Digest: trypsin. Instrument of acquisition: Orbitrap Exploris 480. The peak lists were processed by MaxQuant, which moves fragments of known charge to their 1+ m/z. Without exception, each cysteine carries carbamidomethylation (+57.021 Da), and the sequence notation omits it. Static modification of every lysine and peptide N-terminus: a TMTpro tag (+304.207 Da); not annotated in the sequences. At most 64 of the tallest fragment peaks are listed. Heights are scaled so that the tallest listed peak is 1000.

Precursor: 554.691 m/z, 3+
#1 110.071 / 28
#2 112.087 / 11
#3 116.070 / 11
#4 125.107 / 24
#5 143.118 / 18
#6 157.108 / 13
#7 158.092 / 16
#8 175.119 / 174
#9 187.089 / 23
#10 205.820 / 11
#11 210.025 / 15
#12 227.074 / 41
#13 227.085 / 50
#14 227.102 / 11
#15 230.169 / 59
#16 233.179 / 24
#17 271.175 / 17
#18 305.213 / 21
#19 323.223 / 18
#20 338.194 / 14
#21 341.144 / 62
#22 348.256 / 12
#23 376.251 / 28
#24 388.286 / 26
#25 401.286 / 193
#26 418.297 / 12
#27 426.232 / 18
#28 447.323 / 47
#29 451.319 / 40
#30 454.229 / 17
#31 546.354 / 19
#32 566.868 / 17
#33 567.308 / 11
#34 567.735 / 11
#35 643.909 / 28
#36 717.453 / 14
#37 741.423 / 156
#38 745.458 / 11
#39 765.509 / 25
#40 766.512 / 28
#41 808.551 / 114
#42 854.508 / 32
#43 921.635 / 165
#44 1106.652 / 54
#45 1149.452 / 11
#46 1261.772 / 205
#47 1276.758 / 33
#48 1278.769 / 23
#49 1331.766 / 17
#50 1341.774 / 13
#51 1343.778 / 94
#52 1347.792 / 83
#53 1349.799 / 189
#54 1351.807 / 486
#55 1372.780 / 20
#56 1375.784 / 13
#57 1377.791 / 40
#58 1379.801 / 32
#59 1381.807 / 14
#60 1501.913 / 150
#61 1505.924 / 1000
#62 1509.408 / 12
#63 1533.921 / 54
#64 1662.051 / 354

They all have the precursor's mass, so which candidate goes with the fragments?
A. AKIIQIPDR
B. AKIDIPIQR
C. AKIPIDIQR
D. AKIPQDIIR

(D)
b and y ions matched to peaks: 7 for A, 7 for B, 7 for C and 9 for D.

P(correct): 99%
Marked peaks:
| m/z | ion |
|---|---|
| 1662.051 | prec |
| 1261.772 | b6 |
| 401.286 | y3 |
| 175.119 | y1 |
| 921.635 | b3 |
| 741.423 | y6 |
| 808.551 | b2 |
| 341.144 | int PQD |
| 854.508 | y7 |
| 376.251 | b1 |
| 643.909 | y8++ |
| 305.213 | cleaved tag |
| 271.175 | y2-NH3 |
| 454.229 | int IPQD |
| 158.092 | y1-NH3 |
| 157.108 | y1-H2O |
| 348.256 | a1 |
| 112.087 | Imm-R-NH3 |